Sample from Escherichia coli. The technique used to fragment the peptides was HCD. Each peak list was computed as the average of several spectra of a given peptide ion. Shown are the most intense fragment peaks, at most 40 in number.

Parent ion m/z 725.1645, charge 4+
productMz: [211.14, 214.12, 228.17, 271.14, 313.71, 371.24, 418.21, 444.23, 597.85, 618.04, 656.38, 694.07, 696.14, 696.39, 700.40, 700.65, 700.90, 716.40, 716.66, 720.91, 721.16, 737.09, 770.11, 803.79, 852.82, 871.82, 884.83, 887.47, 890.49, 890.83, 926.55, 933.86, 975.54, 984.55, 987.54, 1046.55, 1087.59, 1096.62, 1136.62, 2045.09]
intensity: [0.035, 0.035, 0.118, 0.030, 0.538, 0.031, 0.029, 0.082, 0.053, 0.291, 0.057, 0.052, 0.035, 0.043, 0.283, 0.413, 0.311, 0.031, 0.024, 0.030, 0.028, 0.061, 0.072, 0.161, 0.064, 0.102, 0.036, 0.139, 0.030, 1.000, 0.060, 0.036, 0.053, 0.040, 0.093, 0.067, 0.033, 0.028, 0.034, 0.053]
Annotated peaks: 890.83 -> y25^3, 313.71 -> y5^2, 700.65 -> y26^4 isotope, 700.90 -> y26^4 2nd isotope, 618.04 -> y17^3, 700.40 -> y26^4, 803.79 -> y22^3, 228.17 -> b2, 871.82 -> y24^3, 770.11 -> y21^3, 1046.55 -> b10, 852.82 -> y23^3, 737.09 -> y20^3, 926.55 -> y17^2, 656.38 -> y18^3, 597.85 -> y11^2, 694.07 -> y19^3, 211.14 -> b2-NH3, 1136.62 -> b22^2, 371.24 -> y3, 720.91 -> p-NH3^4, 1096.62 -> y20-NH3^2, 721.16 -> p-NH3^4 isotope
Candidate peptides: {"VKGGFTVELN[Deamidated]GIRAFLPGSLVDVRPVR": "fairly confident"}
Modifications: deamidation on N10; Protein's organism: Escherichia coli; Residues whose order the peaks leave open: G11-L16, P17-D22, V23-R24, P25-R27